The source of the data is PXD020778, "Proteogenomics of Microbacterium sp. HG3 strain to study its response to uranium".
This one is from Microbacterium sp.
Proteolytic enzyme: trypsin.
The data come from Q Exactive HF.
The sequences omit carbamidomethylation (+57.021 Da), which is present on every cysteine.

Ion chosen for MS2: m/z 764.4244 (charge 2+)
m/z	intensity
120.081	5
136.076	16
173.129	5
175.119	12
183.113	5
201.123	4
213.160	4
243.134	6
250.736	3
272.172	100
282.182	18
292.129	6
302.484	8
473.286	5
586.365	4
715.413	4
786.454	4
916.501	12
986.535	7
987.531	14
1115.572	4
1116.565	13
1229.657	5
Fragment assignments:
y1 +R	175.119
y5	473.286
y6 +L	586.365
y7 +E	715.413
y8 +A	786.454
y10 +AE	986.535
y11 +E	1115.572
b2 +VT	201.123
b2-H2O	183.113
b3-H2O	282.182
a2	173.129
Peptide call: VTVLEAEAELGGAIR (prob. 99%)
Modifications: none | Chemical formula: C66H114N18O23 | Monoisotopic mass: 1526.8304 Da | Mass error: +2.5 ppm | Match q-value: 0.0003 | Measured neutral mass: 1526.834 Da | Order taken from the database: V1-T2, V3-L4, A6-E7, G11-I14